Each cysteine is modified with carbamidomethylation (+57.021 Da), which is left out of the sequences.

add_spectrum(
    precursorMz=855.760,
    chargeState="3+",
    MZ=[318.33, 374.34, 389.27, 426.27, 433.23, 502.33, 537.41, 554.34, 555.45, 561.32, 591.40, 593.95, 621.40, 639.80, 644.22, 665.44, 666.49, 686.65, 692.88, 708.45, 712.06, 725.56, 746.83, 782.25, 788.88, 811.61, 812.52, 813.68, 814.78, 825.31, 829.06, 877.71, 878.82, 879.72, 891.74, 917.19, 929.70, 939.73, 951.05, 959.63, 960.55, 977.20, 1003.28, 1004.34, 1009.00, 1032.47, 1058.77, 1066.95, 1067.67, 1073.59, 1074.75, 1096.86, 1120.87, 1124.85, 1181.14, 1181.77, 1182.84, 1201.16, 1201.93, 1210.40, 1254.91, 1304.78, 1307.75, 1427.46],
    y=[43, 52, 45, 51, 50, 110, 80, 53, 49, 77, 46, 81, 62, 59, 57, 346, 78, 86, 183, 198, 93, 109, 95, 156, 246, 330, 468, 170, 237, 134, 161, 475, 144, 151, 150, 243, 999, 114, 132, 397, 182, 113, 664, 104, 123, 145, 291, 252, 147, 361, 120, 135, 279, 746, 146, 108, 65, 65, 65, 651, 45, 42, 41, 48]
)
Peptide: GFLN[Deamidated]QFTEDKPTLNFFYQQVK
Est. probability: 0.85
Other contenders: GFLNQ[Deamidated]FTEDKPTLNFFYQQVK (prob. 0.10)
Localization is not certain.
Elemental formula: C121H173N27O35
Calculated mass: 2564.2587 Da
Intensity explained: 68%
Bond coverage: 17 of 20
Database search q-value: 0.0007
Protein match: Focal adhesion kinase 1 (PTK2, Q05397)
Location: 132-152
Taxon: Homo sapiens
Measured neutral mass: 2564.258 Da
Residues the ladder does not order: T7-E8, D9-K10, Q19-V20
Assigned peaks (top candidate):
374.34	y3
502.33	y4
665.44	y5
812.52	y6
959.63	y7
1073.59	y8
593.95	y9²⁺
692.88	y11²⁺
814.78	y13²⁺
929.70	y15²⁺
1003.28	y16²⁺
1066.95	y17²⁺
712.06	y17³⁺
1124.85	y18²⁺
1181.14	y19²⁺
1254.91	y20²⁺
318.33	b3
433.23	b4
561.32	b5
708.45	b6
591.40	b10²⁺
639.80	b11²⁺
746.83	b13²⁺
877.71	b15²⁺
951.05	b16²⁺
1032.47	b17²⁺
1096.86	b18²⁺
1210.40	b20²⁺
1201.16	b20-H2O²⁺
537.41	y8²⁺ or y13-H2O³⁺
666.49	y5 isotope
813.68	y6 isotope
960.55	y7 isotope
1074.75	y8 isotope

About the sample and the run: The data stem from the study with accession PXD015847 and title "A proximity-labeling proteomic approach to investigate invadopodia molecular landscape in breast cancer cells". The sample material stems from Homo sapiens. Experimental condition: strain: MDA-MB-231; material: cells; extract: avidin pulldown of biotinylated proteins. The digestion used trypsin. The data come from LTQ Orbitrap Velos. The fragment scans are low resolution (about ±0.5 m/z).